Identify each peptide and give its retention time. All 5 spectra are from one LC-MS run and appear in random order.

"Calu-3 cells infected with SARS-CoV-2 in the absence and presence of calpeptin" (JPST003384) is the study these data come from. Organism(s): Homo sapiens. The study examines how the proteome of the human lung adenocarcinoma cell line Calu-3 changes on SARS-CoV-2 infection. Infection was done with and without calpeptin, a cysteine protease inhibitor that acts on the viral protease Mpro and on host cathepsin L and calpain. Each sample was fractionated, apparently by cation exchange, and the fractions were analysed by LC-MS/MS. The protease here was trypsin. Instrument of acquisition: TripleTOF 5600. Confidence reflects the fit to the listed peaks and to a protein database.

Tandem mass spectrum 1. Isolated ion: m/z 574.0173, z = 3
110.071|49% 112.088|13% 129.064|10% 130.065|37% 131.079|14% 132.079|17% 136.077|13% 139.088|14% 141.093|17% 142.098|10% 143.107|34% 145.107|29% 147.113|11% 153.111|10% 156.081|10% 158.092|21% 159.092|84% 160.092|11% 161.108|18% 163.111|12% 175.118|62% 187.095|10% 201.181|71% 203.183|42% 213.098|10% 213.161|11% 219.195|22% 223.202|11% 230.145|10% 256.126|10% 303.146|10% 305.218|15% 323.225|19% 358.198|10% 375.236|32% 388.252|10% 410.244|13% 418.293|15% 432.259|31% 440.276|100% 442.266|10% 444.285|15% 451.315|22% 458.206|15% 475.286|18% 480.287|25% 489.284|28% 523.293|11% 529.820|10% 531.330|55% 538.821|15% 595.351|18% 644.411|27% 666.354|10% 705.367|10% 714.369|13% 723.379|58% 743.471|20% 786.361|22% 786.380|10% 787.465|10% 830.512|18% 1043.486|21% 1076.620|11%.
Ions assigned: y1 (175.118), y4 (432.259), y5 (531.330), y6 (644.411), y7 (743.471), y8 (830.512), b6(2+) (489.284), b7 (1076.620), b7(2+) (538.821), y1-NH3 (158.092), b6-H2O(2+) (480.287), b7-H2O(2+) (529.820), R-NH3 immonium (112.088)
Proposed sequence: (+304.21)-RLQTSSVLVSGLR
Estimated probability: 99%
Recorded at 37.9 min

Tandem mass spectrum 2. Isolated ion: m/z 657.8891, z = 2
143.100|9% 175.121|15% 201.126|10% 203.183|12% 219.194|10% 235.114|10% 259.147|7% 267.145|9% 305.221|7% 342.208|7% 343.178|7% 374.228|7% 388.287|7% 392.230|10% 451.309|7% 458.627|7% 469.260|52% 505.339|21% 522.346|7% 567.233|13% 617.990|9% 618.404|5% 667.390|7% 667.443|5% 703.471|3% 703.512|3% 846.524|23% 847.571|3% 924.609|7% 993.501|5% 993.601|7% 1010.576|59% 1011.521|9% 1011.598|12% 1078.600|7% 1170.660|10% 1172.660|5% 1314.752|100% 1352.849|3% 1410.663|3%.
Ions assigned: y1 (175.121), y3 (469.260), b5 (846.524), b6 (993.601)
Proposed sequence: (+304.21)-SLLIDFFR
Estimated probability: 98%
Recorded at 58.5 min

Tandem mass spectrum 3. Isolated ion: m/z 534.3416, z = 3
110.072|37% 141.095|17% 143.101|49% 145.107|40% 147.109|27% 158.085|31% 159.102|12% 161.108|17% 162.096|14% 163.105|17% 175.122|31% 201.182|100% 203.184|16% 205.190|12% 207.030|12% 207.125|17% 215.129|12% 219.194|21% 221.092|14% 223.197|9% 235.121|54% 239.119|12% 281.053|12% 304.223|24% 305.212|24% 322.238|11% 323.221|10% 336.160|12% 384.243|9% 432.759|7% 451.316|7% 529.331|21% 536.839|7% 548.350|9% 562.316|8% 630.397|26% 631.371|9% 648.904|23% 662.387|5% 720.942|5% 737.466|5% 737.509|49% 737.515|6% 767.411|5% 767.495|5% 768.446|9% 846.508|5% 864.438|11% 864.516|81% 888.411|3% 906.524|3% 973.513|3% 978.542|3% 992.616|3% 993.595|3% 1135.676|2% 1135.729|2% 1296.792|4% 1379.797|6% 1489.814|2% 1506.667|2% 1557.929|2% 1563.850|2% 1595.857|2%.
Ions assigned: y1 (175.122), y5 (630.397), y7 (864.516), y7(2+) (432.759), b1 (737.515), b4(2+) (536.839), y7-H2O (846.508), H immonium (110.072), intact tag (305.212)
Proposed sequence: (+304.21)-K(+304.21)PHTLLQR
Estimated probability: 85%
Recorded at 26.8 min

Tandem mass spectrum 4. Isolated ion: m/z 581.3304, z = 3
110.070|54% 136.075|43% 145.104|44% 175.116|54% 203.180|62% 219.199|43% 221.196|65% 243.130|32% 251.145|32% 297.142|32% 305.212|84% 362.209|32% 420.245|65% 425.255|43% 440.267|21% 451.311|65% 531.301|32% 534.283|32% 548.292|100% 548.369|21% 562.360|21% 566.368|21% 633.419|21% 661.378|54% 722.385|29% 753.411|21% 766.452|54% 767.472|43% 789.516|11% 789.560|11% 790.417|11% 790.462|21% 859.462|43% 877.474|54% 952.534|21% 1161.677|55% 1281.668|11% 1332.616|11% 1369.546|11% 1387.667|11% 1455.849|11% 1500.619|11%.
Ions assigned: y1 (175.116), y3 (425.255), y6 (766.452), y8 (952.534), b1 (420.245), b2 (548.292), b3 (661.378), b4 (790.417), b5 (877.474), b5-H2O (859.462), H immonium (110.070), intact tag (305.212)
Proposed sequence: (+304.21)-DQLESVLEVLHR
Estimated probability: 99%
Recorded at 51.4 min

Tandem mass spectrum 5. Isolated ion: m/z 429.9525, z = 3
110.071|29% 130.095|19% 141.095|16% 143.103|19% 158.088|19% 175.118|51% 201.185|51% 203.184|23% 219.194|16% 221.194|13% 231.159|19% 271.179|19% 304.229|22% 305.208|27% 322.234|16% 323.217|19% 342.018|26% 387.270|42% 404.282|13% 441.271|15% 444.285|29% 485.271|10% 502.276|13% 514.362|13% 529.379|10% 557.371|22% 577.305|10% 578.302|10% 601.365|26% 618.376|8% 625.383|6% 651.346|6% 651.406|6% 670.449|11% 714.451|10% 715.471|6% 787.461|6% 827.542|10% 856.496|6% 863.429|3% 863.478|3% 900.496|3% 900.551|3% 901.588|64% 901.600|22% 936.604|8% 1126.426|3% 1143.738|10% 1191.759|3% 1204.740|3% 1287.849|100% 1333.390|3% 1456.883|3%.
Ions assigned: y1 (175.118), y3 (387.270), y5 (601.365), y6 (714.451), y7 (827.542), b1(2+) (231.159), b5 (901.588), b7(2+) (557.371), y2-NH3 (271.179), y4-NH3 (485.271), b3-NH3 (670.449), internal LIVD (441.271)
Proposed sequence: (+304.21)-RLIVDVIR
Estimated probability: 99%
Recorded at 40.4 min